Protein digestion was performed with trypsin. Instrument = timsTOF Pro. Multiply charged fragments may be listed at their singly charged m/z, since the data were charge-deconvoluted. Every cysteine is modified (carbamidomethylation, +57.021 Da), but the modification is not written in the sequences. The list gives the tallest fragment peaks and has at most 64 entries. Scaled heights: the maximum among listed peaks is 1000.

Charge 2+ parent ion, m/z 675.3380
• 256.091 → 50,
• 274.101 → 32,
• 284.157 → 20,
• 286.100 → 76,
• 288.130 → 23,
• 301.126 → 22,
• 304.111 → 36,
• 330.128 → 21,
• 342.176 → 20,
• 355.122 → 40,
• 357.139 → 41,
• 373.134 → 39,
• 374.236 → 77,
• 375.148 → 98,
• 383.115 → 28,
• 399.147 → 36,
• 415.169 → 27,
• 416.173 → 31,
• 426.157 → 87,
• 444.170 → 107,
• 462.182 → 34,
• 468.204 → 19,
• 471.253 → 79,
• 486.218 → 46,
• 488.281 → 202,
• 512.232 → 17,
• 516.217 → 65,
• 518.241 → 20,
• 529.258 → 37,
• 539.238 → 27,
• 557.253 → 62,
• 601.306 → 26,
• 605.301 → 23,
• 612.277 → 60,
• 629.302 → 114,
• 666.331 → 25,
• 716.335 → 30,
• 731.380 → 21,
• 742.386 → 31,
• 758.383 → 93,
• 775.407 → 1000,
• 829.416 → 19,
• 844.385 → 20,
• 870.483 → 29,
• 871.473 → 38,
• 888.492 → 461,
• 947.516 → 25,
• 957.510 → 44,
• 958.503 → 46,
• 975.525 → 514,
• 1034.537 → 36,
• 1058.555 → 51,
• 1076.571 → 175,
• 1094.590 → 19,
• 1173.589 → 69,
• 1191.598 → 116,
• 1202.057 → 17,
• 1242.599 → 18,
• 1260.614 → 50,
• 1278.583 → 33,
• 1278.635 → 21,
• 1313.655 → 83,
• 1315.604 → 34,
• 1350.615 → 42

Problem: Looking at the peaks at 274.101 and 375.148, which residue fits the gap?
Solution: A gap of 101.047 fits threonine (T), residue mass 101.048.

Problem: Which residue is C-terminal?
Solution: K (lysine).

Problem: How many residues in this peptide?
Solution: 12 residues in total.

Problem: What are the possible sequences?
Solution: ASDTSITWNNLK
How sure: 0.99
Other contenders: none close

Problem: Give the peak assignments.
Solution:
y3	374.24
y4	488.28
y6	775.41
y7	888.49
y8	975.53
y9	1076.57
y10	1191.60
y11	1278.64
b3	274.10
b4	375.15
b5	462.18
y4-NH3	471.25
y6-NH3	758.38
y7-H2O	870.48
y7-NH3	871.47
y8-H2O	957.51
y8-NH3	958.50
y9-H2O	1058.56
y10-H2O	1173.59
y11-H2O	1260.61
b3-H2O	256.09
b4-H2O	357.14
b5-H2O	444.17
b6-H2O	557.25
b8-H2O	844.39
precursor-H2O^2+	666.33
internal SDT-H2O	286.10
internal WN	301.13
internal SDT	304.11
internal NNL	342.18
internal WNN	415.17
internal TWNN	516.22